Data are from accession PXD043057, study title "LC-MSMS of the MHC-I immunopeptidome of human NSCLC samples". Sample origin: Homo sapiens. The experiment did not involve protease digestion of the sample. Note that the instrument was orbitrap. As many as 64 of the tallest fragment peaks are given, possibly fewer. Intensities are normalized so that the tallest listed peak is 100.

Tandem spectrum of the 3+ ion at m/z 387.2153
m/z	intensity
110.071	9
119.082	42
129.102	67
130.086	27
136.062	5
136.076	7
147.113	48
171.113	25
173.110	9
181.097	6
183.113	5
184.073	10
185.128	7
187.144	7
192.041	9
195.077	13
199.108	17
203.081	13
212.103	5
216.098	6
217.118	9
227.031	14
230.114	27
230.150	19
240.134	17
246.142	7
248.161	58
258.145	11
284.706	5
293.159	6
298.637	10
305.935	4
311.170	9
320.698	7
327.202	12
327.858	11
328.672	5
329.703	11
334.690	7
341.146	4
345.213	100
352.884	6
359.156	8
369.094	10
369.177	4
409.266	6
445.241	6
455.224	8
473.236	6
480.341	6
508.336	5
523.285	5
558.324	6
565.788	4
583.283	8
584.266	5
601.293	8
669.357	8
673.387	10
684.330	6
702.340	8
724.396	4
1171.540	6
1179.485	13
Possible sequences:
1. TQEKNTLPTK | 99%
Theoretical neutral mass: 1158.6245 Da
Intensity explained: 61%
From protein: Thymosin beta-10 (TMSB10, P63313)
Measured neutral mass: 1158.624 Da
Fragment annotation: {"y3": 345.213, "y1-H2O": 129.102, "y2": 248.161, "y1": 147.113, "y1-NH3": 130.086, "b2": 230.114, "internal PT-CO": 171.113, "y2-H2O": 230.150, "internal EK-H2O": 240.134, "internal PT": 199.108, "y3-H2O": 327.202, "internal EK": 258.145, "y6": 673.387, "y3^2+": 173.110, "b5-H2O": 583.283, "b3": 359.156, "b6": 702.340, "b5": 601.293, "b6-H2O": 684.330, "internal PT-H2O": 181.097, "internal NT": 216.098, "internal EKNT": 473.236, "b2-H2O": 212.103, "b5-NH3": 584.266, "b3-H2O": 341.146}